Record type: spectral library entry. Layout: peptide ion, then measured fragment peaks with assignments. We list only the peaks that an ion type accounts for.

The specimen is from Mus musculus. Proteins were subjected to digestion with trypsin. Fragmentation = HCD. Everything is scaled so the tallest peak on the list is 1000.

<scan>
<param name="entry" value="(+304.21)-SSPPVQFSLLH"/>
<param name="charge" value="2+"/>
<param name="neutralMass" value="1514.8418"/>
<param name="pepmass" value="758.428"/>
<Mz>120.081 156.077 251.150 269.161 276.134 294.181 305.214 325.187 345.156 363.167 382.245 392.246 422.240 451.284 461.268 469.277 479.279 558.321 569.309 576.331 616.345 656.340 744.457 749.422 772.453 872.516 882.509 900.511 940.526 1019.582 1037.577 1047.580 1116.601 1124.605 1134.611 1219.702 1229.686 1247.697 1332.788 1360.783</Mz>
<abundance>89 1000 63 254 23 18 23 24 93 22 38 103 70 18 68 49 282 32 39 26 34 35 87 57 434 29 60 278 18 25 87 114 113 21 175 52 110 236 32 256</abundance>
<ann>"F immonium" "y1" "y2-H2O" "y2" "internal QF" "internal PPV" "intact tag" "internal PVQ" "internal QFS-H2O" "internal QFS" "y3" "b1" "y7^2+" "a2" "b2-H2O" "y4" "b2" "b3-H2O" "internal PPVQF" "b3" "y5" "internal PPVQFS" "a5" "precursor-H2O^2+" "b5" "a6" "b6-H2O" "b6" "y8" "a7" "y9" "b7" "b8-H2O" "y10" "b8" "a9" "b9-H2O" "b9" "a10" "b10"</ann>
</scan>
Estimated confidence: very strong

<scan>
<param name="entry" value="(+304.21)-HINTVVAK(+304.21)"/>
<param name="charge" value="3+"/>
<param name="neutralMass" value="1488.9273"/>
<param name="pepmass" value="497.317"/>
<Mz>143.118 171.113 173.129 188.103 198.088 201.124 216.098 221.641 228.135 278.183 305.215 335.204 376.722 385.728 414.279 426.257 435.263 442.274 451.320 484.797 522.357 527.364 555.358 621.425 669.401 720.495 752.439 770.449 821.543 851.508 869.518 935.586</Mz>
<abundance>24 14 37 16 63 17 41 66 19 65 41 474 1000 435 59 146 90 467 349 26 745 22 170 817 71 120 38 50 67 17 38 19</abundance>
<ann>"internal VA-CO" "internal VA" "internal TV-CO" "internal NT-CO" "internal NT-H2O" "internal TV" "internal NT" "b1^2+" "internal IN" "b2^2+" "intact tag" "b3^2+" "b4-H2O^2+" "b4^2+" "a1" "b5-H2O^2+" "b5^2+" "b1" "y1" "b6^2+" "y2" "a2" "b2" "y3" "b3" "y4" "b4-H2O" "b4" "y5" "b5-H2O" "b5" "y6"</ann>
</scan>
Estimated confidence: very strong

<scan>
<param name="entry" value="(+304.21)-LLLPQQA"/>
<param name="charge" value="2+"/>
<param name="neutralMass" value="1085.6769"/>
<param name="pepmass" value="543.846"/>
<Mz>198.124 200.103 201.087 218.114 226.119 257.124 305.215 328.161 329.145 346.172 354.177 390.304 418.299 426.198 443.225 503.388 531.383 616.472 644.466 841.584 869.578</Mz>
<abundance>54 171 137 105 297 16 29 20 21 12 148 36 164 118 126 21 486 65 1000 29 151</abundance>
<ann>"internal PQ-CO" "y2-H2O" "y2-NH3" "y2" "internal PQ" "internal QQ" "intact tag" "y3-H2O" "y3-NH3" "y3" "internal PQQ" "a1" "b1" "y4-NH3" "y4" "a2" "b2" "a3" "b3" "a5" "b5"</ann>
</scan>
Estimated confidence: very strong